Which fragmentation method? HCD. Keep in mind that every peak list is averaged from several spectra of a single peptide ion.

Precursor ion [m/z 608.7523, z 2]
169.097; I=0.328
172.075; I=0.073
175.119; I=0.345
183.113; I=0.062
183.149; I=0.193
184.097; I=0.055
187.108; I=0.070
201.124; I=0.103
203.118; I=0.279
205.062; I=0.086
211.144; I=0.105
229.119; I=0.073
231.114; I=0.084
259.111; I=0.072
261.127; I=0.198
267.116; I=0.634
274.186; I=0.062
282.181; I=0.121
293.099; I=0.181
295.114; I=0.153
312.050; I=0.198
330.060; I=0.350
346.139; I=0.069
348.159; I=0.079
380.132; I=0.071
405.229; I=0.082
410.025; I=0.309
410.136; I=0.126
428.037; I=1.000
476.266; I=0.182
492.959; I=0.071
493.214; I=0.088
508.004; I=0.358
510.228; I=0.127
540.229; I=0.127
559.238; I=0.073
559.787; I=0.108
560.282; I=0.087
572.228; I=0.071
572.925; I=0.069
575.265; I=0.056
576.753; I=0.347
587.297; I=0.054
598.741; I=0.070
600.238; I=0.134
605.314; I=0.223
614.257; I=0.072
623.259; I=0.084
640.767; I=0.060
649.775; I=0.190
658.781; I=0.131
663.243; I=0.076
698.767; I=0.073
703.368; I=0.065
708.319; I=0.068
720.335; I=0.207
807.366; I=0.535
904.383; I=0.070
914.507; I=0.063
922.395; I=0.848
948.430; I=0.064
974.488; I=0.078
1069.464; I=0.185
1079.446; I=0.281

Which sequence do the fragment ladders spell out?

In neutral form, the 2+ precursor at m/z 608.7523 has a mass of 1215.490 Da.

Here is the y series, read from the C-terminus and starting from water plus a proton (19.018):
y1 175.119: +156.101 = R
y2 274.186: +99.067 = V
y3 405.229: +131.043 = M
y4 476.266: +71.037 = A
y5 605.314: +129.048 = E
y6 720.335: +115.021 = D
y7 807.366: +87.031 = S
y8 922.395: +115.029 = D
y9 1069.464: +147.069 = F
MH+ exceeds the last y ion by 147.03, corresponding to M(+15.99)

b-ion ladder, read starting at the N-terminus, from a single proton (1.007):
b2 295.114: +294.107 = maybe F + M(+15.99), or M + Y; order not shown
b3 410.136: +115.022 = D

The peptide assignment is M[Oxidation]FDSDEAMVR, for which the calculated mass is 1215.490 Da.

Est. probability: 0.99
Marked peaks: 175.119 is y1 | 274.186 is y2 | 405.229 is y3 | 476.266 is y4 | 605.314 is y5 | 720.335 is y6 | 807.366 is y7 | 922.395 is y8 | 1069.464 is y9 | 295.114 is b2 | 410.136 is b3 | 587.297 is y5-H2O | 904.383 is y8-H2O | 231.114 is b2-CH4SO | 346.139 is b3-CH4SO | 267.116 is a2 | 576.753 is prec-CH4SO^2+ | 600.238 is prec-NH3^2+